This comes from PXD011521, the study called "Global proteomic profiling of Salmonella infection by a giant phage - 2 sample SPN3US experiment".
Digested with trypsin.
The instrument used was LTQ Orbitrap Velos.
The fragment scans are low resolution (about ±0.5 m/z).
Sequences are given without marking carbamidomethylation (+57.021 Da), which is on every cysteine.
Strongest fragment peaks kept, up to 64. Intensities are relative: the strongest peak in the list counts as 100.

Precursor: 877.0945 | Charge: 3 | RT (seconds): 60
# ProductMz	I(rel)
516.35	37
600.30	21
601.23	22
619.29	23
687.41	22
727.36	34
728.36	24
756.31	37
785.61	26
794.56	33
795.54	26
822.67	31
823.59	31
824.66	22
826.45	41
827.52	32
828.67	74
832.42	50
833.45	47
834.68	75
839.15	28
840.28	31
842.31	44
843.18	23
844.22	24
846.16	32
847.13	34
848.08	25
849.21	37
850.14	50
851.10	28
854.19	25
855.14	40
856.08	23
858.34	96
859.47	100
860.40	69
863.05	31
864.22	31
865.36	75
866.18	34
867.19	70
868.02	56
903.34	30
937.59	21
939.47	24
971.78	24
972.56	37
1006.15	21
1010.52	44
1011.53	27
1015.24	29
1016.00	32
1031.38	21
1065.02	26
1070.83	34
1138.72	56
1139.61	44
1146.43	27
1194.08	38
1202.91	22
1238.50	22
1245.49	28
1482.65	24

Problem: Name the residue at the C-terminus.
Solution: Lysine, K.

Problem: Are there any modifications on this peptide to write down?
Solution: No, none.

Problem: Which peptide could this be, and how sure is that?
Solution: KPQFVSPGQMGNIVDKFHEGGNDK
Chance of being right: 99%
Not ruled out: none found

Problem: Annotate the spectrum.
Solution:
- 619.29: y6
- 756.31: y7
- 903.34: y8
- 1031.38: y9
- 516.35: y9++
- 1146.43: y10
- 1245.49: y11
- 971.78: y18++
- 1065.02: y20++
- 1138.72: y21++
- 1202.91: y22++
- 834.68: y23+++
- 600.30: b5
- 687.41: b6
- 864.22: b16++
- 937.59: b17++
- 1006.15: b18++
- 1070.83: b19++
- 601.23: y6-H2O

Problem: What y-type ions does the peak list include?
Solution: y6, y7, y8, y9, y10, y11, y18, y20, y21, y22 and y23.

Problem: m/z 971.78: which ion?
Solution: Peak m/z 971.78 -> y18++: the last 18 residues (PGQMGNIVDKFHEGGNDK), charge 2+.

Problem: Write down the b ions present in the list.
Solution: b5, b6, b16, b17, b18 and b19.

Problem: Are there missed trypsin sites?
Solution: 1 (after K16).